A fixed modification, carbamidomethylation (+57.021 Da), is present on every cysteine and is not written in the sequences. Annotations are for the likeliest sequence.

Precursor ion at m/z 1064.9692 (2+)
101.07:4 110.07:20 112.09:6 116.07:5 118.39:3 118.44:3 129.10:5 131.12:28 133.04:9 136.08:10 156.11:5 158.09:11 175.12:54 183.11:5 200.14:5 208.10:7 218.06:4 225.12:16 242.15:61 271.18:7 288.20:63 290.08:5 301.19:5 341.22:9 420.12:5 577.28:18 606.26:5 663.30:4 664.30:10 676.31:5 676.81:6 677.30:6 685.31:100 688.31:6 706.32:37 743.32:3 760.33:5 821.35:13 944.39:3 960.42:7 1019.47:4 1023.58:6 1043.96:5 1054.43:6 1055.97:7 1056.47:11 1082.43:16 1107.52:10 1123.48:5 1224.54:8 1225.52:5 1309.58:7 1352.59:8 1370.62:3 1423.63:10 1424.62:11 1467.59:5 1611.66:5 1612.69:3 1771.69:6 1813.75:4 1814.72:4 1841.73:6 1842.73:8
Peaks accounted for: 175.12 [y1], 288.20 [y2], 577.28 [y4], 706.32 [y5], 821.35 [y6], 685.31 [y11(2+)], 944.39 [y16(2+)], 242.15 [b2], 341.22 [b3], 760.33 [b7], 1423.63 [b13], 1841.73 [b16], 158.09 [y1-NH3], 271.18 [y2-NH3], 688.31 [y5-H2O], 960.42 [y7-NH3], 1123.48 [y8-NH3], 1224.54 [y9-NH3], 1352.59 [y11-NH3], 676.31 [y11-H2O(2+)], 1611.66 [y14-NH3], 1771.69 [y15-NH3], 225.12 [b2-NH3], 1813.75 [a16], 1055.97 [precursor-H2O(2+)], 1056.47 [precursor-NH3(2+)], 218.06 [CG internal], 290.08 [EC internal], 420.12 [CGSD internal], 101.07 [imm(Q)], 112.09 [imm(R-NH3)], 133.04 [imm(C(cam))], 136.08 [imm(Y)], 676.81 [y11-H2O(2+) isotope], 677.30 [y11-H2O(2+) 2nd isotope], 1842.73 [b16 isotope]
Candidate peptides:
- LQVCGSDGATYRDECELR (probable, 90%)
Mods: only the fixed ones; Monoisotopic mass: 2127.9314 Da; Share of listed intensity explained: 73%; Bond coverage: 8 of 17; Protein's organism: Homo sapiens

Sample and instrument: In terms of species, the sample is from Homo sapiens. Proteins were cut into peptides with trypsin. Acquisition details: instrument Q Exactive, fragmentation HCD.